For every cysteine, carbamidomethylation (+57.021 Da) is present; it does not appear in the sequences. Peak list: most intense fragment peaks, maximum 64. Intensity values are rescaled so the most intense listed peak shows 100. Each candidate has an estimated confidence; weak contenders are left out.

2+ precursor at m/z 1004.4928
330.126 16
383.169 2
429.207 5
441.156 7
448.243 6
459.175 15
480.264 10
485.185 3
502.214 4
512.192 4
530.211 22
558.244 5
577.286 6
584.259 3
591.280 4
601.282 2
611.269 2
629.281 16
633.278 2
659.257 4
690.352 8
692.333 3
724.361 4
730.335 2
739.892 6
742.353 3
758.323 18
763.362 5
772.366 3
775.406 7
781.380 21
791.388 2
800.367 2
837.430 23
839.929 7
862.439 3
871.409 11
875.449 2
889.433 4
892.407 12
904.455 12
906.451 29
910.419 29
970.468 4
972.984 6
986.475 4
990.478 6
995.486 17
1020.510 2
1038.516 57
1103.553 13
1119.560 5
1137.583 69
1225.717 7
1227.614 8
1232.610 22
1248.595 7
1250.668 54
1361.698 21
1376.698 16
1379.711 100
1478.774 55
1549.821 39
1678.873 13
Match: AEEEAVEIVKEGFETAEK (confidence 0.99)
Mods: none
Molecular formula: C87H138N20O34
Mass error: +1.3 ppm
Matched intensity: 77%
Measured neutral mass: 2006.971 Da
Peak identities: b3 (330.126), y4 (448.243), b4 (459.175), a5 (502.214), b5 (530.211), y5 (577.286), a6 (601.282), b6-H2O (611.269), b6 (629.281), y12++ (690.352), y6 (724.361), y13++ (739.892), b7 (758.323), y7-H2O (763.362), b14-NH3++ (772.366), y14++ (775.406), y7 (781.380), y15++ (839.929), b8 (871.409), y8-H2O (892.407), y16++ (904.455), y8 (910.419), b9 (970.468), parent-H2O++ (995.486), y9-H2O (1020.510), y9 (1038.516), y10-H2O (1119.560), y10 (1137.583), b11 (1227.614), y11 (1250.668), y12-H2O (1361.698), y12 (1379.711), y13 (1478.774), y14 (1549.821), y15 (1678.873)

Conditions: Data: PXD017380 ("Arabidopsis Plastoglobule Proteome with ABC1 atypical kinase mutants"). The sample material stems from Arabidopsis thaliana. Sample conditions: strain: Col-0; time: 2.5 weeks growth; medium: soil, 16 hour photoperiod. Proteins were proteolysed with trypsin. Spectra were acquired on Q Exactive.